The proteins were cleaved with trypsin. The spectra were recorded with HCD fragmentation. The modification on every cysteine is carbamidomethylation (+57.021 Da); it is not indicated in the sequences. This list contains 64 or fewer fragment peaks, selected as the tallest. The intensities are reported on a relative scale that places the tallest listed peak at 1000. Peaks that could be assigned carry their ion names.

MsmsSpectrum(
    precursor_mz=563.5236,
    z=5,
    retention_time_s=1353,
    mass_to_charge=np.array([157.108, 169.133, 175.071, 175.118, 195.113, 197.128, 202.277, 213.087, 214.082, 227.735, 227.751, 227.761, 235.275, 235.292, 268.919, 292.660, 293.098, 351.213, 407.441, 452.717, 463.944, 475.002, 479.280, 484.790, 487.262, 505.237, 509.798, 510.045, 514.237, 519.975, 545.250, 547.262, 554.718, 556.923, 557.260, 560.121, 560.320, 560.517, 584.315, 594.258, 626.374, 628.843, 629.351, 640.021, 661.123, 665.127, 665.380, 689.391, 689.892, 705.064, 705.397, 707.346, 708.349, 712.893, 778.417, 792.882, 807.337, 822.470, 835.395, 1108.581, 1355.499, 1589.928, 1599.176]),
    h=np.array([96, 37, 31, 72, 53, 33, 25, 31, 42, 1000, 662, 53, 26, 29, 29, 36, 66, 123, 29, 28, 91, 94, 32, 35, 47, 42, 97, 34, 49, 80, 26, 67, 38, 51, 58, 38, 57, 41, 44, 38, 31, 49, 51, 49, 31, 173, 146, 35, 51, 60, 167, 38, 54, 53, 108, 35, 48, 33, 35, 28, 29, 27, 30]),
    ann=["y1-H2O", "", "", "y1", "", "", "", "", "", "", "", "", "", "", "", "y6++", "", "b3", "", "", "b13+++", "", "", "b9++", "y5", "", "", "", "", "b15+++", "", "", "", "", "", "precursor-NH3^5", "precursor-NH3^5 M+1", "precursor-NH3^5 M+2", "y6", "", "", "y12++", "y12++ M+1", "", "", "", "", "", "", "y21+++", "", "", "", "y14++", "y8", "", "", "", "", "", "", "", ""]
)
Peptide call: RPPPPRPVAPPARPAPPQRPPPPSGAR
Confidence: probable, 90%
Not ruled out: n/a
Modifications: none
Chemical formula: C127H205N43O30
Explained intensity: 22%
Bond coverage: 9 of 26
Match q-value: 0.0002
Precursor neutral mass: 2812.582 Da
Residues whose order the peaks leave open: R1-P3, P4-R6, P7-A9, P10-R13, P14-A15, P16-R19, P23-A26